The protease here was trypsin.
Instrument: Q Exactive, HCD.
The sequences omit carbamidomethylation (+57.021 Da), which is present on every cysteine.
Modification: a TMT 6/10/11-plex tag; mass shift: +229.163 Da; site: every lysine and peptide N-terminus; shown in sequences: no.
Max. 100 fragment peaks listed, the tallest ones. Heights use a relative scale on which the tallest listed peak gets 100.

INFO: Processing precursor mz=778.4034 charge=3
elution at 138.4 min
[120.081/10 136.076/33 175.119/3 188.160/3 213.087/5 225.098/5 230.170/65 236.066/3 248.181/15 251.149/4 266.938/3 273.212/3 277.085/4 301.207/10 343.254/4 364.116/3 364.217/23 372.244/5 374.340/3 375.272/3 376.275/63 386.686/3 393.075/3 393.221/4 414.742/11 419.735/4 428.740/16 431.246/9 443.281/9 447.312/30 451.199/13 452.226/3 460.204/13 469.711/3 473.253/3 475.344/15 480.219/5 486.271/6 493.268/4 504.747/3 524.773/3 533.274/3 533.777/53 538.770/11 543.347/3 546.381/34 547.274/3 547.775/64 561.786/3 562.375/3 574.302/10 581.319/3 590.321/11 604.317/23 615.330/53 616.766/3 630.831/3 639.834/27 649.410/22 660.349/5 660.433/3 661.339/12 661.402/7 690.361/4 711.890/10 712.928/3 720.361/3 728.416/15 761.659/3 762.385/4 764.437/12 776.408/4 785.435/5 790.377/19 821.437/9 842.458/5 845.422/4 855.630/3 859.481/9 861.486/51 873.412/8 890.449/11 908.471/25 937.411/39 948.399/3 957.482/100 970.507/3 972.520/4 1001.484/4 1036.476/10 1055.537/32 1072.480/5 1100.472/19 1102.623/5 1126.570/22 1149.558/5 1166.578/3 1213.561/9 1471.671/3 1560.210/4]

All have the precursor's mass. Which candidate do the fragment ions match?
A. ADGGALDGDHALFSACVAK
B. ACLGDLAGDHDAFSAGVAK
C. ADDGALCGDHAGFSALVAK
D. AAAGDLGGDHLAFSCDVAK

D = AAAGDLGGDHLAFSCDVAK.

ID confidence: 0.99
Annotation:
- 376.275: y1
- 447.312: y2
- 546.381: y3
- 661.402: y4
- 821.437: y5
- 908.471: y6
- 1055.537: y7
- 1126.570: y8
- 301.207: b1
- 372.244: b2
- 443.281: b3
- 615.330: b5
- 728.416: b6
- 785.435: b7
- 842.458: b8
- 957.482: b9
- 547.775: b10^2+
- 604.317: b11^2+
- 639.834: b12^2+
- 538.770: b10-H2O^2+
- 630.831: b12-H2O^2+
- 273.212: a1
- 251.149: int HL
- 120.081: imm F
- 230.170: tag ion